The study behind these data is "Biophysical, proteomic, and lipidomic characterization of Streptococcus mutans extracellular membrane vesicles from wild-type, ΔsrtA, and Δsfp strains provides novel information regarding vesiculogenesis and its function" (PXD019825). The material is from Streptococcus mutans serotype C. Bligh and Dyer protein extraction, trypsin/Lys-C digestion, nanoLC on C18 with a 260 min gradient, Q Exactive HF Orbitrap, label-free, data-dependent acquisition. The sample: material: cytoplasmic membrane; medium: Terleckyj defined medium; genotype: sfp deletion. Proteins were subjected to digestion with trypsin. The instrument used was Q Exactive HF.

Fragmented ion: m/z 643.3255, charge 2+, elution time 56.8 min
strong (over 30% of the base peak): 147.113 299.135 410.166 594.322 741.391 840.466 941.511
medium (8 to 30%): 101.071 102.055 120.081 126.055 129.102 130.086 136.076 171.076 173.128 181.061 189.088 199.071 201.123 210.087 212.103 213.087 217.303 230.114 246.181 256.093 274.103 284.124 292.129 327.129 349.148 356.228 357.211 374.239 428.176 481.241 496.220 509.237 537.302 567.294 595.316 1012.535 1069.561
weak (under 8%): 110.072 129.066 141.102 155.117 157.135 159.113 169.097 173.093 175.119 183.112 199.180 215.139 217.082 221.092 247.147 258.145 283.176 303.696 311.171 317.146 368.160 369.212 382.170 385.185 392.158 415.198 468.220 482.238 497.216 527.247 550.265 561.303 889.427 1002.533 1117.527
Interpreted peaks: 147.113 [y1]; 246.181 [y2]; 374.239 [y3]; 537.302 [y4]; 594.322 [y5]; 741.391 [y6]; 840.466 [y7]; 941.511 [y8]; 1012.535 [y9]; 1069.561 [y10]; 217.082 [b2]; 274.103 [b3]; 129.102 [y1-H2O]; 130.086 [y1-NH3]; 356.228 [y3-H2O]; 357.211 [y3-NH3]; 199.071 [b2-H2O]; 256.093 [b3-H2O]; 327.129 [b4-H2O]; 428.176 [b5-H2O]; 527.247 [b6-H2O]; 102.055 [a1]; 189.088 [a2]; 129.066 [internal-GA]; 173.093 [internal-AT]; 173.128 [internal-TV-CO]; 183.112 [internal-TV-H2O]; 201.123 [internal-TV]; 212.103 [internal-GAT-H2O]; 221.092 [internal-GY]; 230.114 [internal-GAT]; 292.129 [internal-YQ]; 317.146 [internal-SGAT]; 349.148 [internal-GYQ]; 368.160 [internal-FGY]; 496.220 [internal-FGYQ]; 101.071 [imm(Q)]; 120.081 [imm(F)]; 136.076 [imm(Y)]
First choice: ESGATVFGYQVK
Chance of being right: 99%
PTMs: none | Calculated monoisotopic mass: 1284.6350 Da | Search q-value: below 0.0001 | Protein match: Glucose-1-phosphate thymidylyltransferase (rmlA, P95778) | Residues: 127-138 | Order taken from the database: E1-S2